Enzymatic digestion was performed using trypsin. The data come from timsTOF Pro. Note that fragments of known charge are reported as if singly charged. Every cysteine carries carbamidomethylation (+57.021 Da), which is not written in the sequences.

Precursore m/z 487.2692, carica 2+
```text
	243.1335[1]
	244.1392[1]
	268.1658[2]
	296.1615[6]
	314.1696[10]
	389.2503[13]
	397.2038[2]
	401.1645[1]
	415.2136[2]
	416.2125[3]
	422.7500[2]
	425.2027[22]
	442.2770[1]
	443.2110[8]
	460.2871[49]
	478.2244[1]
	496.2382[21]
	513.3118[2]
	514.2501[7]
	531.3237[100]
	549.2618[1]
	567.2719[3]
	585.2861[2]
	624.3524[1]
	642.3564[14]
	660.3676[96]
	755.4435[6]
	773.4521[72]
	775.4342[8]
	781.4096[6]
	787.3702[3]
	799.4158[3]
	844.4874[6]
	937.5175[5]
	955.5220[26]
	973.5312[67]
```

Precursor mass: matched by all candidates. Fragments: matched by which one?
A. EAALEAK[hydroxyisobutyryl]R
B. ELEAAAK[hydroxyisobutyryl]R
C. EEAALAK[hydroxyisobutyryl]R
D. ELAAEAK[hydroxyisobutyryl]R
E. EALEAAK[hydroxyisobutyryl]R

Pick E, EALEAAK[hydroxyisobutyryl]R. Totals of matched b and y ions: 8 for A, 10 for B, 8 for C, 10 for D and 12 for E.

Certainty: probable, 90%
Explained peaks:
m/z 243.1335: internal LE
m/z 296.1615: b3-H2O
m/z 314.1696: b3
m/z 389.2503: y2
m/z 422.7500: y7(2+)
m/z 425.2027: b4-H2O
m/z 442.2770: y3-H2O
m/z 443.2110: b4
m/z 460.2871: y3
m/z 496.2382: b5-H2O
m/z 513.3118: y4-H2O
m/z 514.2501: b5
m/z 531.3237: y4
m/z 567.2719: b6-H2O
m/z 585.2861: b6
m/z 642.3564: y5-H2O
m/z 660.3676: y5
m/z 755.4435: y6-H2O
m/z 773.4521: y6
m/z 781.4096: b7-H2O
m/z 799.4158: b7
m/z 844.4874: y7
m/z 973.5312: precursor